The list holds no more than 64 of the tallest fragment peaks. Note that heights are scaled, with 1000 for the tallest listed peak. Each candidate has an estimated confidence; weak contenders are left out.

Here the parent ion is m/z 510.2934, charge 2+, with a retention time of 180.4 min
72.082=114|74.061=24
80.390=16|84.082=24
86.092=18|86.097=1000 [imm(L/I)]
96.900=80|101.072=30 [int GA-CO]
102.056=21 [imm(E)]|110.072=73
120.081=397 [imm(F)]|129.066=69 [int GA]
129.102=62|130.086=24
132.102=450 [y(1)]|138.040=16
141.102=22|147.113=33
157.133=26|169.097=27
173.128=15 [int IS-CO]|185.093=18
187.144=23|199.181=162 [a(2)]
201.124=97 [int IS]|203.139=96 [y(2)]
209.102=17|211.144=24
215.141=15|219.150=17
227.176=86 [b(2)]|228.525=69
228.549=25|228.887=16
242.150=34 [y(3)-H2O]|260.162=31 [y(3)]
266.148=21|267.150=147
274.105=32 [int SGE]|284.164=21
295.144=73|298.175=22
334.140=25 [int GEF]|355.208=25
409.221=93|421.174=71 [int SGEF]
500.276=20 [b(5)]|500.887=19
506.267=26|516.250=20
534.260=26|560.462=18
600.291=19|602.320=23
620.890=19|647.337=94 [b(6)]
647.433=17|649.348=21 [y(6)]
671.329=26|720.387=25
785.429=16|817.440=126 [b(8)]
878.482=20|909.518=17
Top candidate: LISGEFIGAL
Confidence: 0.99
Mass error: +2.3 ppm; Explained intensity: 66%; Cleavages seen: 7 of 9; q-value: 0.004; Organism: Mus musculus; Cleavage: one end was not made by the enzyme; Order taken from the database: S3-G4

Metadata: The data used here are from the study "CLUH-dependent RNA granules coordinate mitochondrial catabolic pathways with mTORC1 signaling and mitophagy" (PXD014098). Source species: Mus musculus. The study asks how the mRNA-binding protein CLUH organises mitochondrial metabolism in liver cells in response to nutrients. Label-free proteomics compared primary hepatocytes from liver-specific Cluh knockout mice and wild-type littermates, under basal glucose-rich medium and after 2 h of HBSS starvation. Sample conditions: material: primary hepatocytes; genotype: liver-specific Cluh knockout. The digest was prepared with trypsin. The measurements used Q Exactive as the mass spectrometer and HCD for fragmentation.